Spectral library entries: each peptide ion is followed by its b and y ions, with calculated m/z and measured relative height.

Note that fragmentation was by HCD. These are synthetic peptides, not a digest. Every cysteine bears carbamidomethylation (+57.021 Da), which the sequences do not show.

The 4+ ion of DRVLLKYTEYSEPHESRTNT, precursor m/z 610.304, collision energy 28
120.0655	3 y1
234.1084	1 y2
272.1353	2 b2
363.2371	2 b6++
371.2037	2 b3
422.6990	9 y7++
444.7687	19 b7++
471.2254	100 y8++
484.2878	9 b4
491.2572	1 y4
495.2926	4 b8++
517.5621	1 y13+++
535.7467	1 y9++
559.8138	5 b9++
571.9166	7 y14+++
577.9615	8 b14+++
578.2892	16 y5
579.2627	8 y10++
597.3719	33 b5
614.6149	5 y15+++
620.9757	6 b15+++
641.3455	2 b10++
652.3096	1 y16+++
660.7944	17 y11++
684.8615	2 b11++
707.3318	15 y6
723.0270	1 y18+++
725.3157	16 y12++
725.4669	17 b6
749.3828	22 b12++
773.7170	1 b19+++
775.8395	25 y13++
797.9092	3 b13++
844.3907	3 y7
857.3712	12 y14++
888.5302	1 b7
921.4186	1 y15++
941.4435	8 y8

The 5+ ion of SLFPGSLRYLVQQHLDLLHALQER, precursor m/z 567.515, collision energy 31
175.1190	6 y1
201.1234	56 b2
304.1616	3 y2
348.1918	6 b3
377.2037	26 y6++
432.2201	9 y3
433.7458	2 y7++
448.9176	5 y11+++
490.2878	9 y8++
545.3042	21 y4
547.8013	4 y9++
604.3433	13 y10++
616.3413	40 y5
617.3531	12 b11++
659.3619	100 y16+++
672.8727	20 y11++
711.3956	2 y17+++
736.9020	7 y12++
753.4002	15 y6
778.1010	7 y19+++
797.1082	35 y20+++
800.9313	5 y13++
829.4590	26 y21+++
850.4656	2 y14++
866.4843	4 y7
979.5684	2 y8
1094.5953	5 y9
1207.6793	3 y10

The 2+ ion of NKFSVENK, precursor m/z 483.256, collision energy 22
147.1128	4 y1
243.1452	30 b2
261.1557	24 y2
390.2136	17 b3
426.2347	15 y7++
477.2456	2 b4
489.2667	3 y4
576.2988	31 y5
705.3566	13 b6
723.3672	100 y6
819.3995	3 b7

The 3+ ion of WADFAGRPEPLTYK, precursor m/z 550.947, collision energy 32
147.1128	57 y1
258.1237	23 b2
310.1761	65 y2
311.1840	11 y5++
373.1506	7 b3
411.2238	27 y3
424.2316	2 y7++
502.2822	2 y8++
515.7407	1 b9++
524.3079	2 y4
530.7929	22 y9++
566.3115	32 y10++
621.3607	21 y5
639.8457	62 y11++
697.3591	95 y12++
732.8777	100 y13++
750.4033	1 y6
752.8646	2 b13++
847.4560	9 y7
1003.5571	1 y8
1060.5786	3 y9
1131.6157	2 y10
1278.6841	1 y11

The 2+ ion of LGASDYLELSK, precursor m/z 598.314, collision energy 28
147.1128	17 y1
171.1128	90 b2
234.1448	20 y2
242.1499	36 b3
329.1819	9 b4
347.2289	17 y3
444.2089	11 b5
476.2715	22 y4
477.7426	6 y8++
513.2611	9 y9++
541.7719	4 y10++
589.3555	21 y5
607.2722	5 b6
720.3563	4 b7
752.4189	34 y6
849.3989	9 b8
867.4458	51 y7
954.4778	84 y8
962.4829	4 b9
1025.5150	52 y9
1082.5364	100 y10